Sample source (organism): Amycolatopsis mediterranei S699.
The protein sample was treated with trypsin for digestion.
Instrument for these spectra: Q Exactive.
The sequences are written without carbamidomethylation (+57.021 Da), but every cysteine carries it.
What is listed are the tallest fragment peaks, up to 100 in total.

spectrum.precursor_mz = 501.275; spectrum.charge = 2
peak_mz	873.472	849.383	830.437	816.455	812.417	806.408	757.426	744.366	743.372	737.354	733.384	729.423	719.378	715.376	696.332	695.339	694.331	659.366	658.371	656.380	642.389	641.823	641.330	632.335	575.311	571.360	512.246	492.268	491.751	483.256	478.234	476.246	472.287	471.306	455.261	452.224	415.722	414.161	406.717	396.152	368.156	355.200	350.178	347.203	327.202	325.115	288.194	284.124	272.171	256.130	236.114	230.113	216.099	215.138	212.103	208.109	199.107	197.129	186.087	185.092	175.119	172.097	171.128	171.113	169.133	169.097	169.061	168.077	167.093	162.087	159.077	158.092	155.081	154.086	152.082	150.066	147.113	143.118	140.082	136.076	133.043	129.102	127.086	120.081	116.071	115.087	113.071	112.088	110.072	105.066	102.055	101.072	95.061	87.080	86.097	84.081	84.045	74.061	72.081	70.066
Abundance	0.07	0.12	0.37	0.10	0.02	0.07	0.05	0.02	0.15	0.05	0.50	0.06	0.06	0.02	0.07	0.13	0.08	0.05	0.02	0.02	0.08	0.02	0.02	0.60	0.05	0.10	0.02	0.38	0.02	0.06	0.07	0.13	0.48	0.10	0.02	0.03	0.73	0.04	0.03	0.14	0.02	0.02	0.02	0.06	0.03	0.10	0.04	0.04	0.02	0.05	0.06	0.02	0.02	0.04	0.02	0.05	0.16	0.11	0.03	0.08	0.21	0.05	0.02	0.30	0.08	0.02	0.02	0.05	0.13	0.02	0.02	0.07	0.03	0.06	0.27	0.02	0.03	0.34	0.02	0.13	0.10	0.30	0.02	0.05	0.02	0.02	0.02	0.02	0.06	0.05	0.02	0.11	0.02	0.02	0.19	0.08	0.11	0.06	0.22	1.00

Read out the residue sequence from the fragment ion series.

A precursor at m/z 501.275 with charge 2+ means a neutral mass of 1000.535 Da.

Beginning at water plus a proton (19.018), read the y ions from the C-terminus:
y1 175.119: +156.101 = R
y? 472.287: +297.168 = an unread stretch
y? 571.360: +99.073 = V
y? 642.389: +71.029 = A
y? 729.423: +87.034 = S
y? 816.455: +87.032 = S
y? 873.472: +57.017 = G
Spacing between the final y ion and MH+: 128.07 = Q

Result: QGSSAV[gap 297.168]R, incomplete where a mass is shown.

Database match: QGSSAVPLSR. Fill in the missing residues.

PLS accounts for the 297.168 gap (calc. 297.169).
Its calculated mass is 1000.530 Da, and the precursor gives 1000.535.

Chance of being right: 0.95
Interpreted peaks:
- 70.066: immonium P
- 472.287: y4
- 492.268: parent-18(2+)
- 72.081: immonium V
- 175.119: y1
- 86.097: immonium L/I
- 84.045: immonium Q-17
- 101.072: a1
- 571.360: y5
- 816.455: y8
- 642.389: y6
- 873.472: y9
- 158.092: a2
- 729.423: y7
- 168.077: b2-18
- 414.161: b5-17
- 186.087: b2
- 455.261: y4-17
- 355.200: int SAVP
- 512.246: b6-18
- 112.088: immonium R-17
- 169.061: b2-17
Further peaks fit a co-eluting peptide: AVPTGVEATR, 2+, precursor 500.77. Ions: b2 171.113, y3 347.203, y4 476.246, y5 575.311, y6 632.335, y7 733.384, y8 830.437